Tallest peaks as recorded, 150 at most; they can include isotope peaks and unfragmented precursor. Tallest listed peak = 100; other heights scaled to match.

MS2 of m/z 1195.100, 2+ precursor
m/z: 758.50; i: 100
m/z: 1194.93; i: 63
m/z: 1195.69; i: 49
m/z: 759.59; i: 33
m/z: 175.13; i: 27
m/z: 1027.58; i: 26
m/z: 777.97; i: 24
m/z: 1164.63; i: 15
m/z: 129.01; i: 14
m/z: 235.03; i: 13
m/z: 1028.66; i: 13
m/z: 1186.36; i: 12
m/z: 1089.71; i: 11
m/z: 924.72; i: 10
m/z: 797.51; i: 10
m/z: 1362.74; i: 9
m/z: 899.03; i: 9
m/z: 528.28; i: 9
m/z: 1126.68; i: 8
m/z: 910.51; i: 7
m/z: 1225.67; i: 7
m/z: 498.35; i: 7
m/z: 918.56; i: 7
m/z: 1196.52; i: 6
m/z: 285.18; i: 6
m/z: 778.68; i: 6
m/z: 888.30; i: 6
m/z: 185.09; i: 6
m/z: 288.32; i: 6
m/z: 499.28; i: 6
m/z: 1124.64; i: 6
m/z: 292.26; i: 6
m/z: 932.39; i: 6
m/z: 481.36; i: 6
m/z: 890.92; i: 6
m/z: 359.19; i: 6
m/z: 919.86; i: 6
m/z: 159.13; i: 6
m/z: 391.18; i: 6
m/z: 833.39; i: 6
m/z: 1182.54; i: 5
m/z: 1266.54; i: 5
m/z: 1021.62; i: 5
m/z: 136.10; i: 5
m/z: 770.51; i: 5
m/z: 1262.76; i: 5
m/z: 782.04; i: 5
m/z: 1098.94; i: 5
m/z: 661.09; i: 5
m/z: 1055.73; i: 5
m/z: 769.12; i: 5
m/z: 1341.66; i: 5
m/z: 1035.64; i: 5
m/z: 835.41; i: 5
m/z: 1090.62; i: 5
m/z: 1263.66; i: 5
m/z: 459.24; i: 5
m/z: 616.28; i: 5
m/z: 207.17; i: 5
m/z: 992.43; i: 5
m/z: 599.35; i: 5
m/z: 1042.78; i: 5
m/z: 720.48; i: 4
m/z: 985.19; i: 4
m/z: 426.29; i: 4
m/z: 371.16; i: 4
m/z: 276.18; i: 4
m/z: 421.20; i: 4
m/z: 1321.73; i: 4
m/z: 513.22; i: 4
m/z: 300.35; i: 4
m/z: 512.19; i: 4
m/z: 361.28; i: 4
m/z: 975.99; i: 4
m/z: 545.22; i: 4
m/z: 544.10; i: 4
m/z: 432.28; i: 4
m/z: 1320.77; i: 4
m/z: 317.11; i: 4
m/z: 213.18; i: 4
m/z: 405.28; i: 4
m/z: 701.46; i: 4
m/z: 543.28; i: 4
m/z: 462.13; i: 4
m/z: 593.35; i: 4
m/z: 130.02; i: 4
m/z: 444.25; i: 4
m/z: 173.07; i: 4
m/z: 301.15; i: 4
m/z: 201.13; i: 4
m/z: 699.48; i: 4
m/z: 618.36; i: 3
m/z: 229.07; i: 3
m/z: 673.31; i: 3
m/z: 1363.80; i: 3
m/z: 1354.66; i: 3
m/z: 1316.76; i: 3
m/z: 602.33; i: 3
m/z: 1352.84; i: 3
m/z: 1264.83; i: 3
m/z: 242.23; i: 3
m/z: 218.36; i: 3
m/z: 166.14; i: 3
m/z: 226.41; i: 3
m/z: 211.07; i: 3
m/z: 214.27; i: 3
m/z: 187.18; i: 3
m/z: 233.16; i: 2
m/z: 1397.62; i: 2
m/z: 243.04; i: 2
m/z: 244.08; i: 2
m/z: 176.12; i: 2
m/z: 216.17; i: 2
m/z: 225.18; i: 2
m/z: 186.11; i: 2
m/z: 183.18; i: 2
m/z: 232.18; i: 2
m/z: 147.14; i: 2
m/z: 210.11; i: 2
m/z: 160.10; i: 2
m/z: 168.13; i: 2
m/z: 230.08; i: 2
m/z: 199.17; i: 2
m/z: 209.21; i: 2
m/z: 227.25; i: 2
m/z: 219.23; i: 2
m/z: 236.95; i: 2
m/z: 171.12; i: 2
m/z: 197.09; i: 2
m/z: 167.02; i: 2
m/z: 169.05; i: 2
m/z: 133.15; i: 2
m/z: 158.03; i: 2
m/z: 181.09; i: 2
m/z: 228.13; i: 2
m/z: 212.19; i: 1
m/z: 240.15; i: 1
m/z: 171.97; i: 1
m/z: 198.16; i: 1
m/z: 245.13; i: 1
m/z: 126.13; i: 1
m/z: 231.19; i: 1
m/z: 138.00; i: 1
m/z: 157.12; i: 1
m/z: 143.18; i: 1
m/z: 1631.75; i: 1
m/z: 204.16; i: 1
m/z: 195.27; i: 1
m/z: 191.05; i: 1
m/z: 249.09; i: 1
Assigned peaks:
175.13 y1+ +R
288.32 y2+ +L
498.35 y4+ +PL
758.50 y6+ +PY
1027.58 y9+ +PGD
1164.63 y10+ +H
1320.77 y12+ +GV
777.97 y14++ +PH
899.03 y16++ +LE
235.03 b2+ +AY
421.20 b4+ +VS
593.35 b6+ +GD
835.41 b8+ +LE
932.39 b9+ +P
1126.68 b11+ +HG
1225.67 b12+ +V
1362.74 b13+ +H
1631.75 b16+ +PGD
481.36 y4-NH3+
207.17 a2+
1186.36 precursor-H2O++
136.10 immonium Y
759.59 y6+ isotope
1363.80 b13+ isotope
Putative peptide: AYVSGDLEPHGVHPGDPYPLLR (confidence 0.99)
Mods: none
Molecular formula: C109H161N29O32
Bond coverage: 13 of 21
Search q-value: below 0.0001
Protein's organism: Mycolicibacterium smegmatis
Order not shown by the fragments: A1-Y2, V3-S4, G5-D6, L7-E8, P14-D16, P17-Y18, P19-L20

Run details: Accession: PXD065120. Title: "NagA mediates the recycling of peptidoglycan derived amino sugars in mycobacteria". The origin of the sample is Mycolicibacterium smegmatis. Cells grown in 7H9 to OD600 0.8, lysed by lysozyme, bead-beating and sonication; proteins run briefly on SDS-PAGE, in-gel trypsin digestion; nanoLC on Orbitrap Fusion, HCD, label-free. Recorded for this sample: material: whole cells; medium: Middlebrook 7H9; time: mid-exponential phase (OD600 0.8); genotype: wild type. The digest was prepared with trypsin. Instrument of acquisition: Orbitrap Fusion. Expect fragment mass errors of up to 0.5 m/z.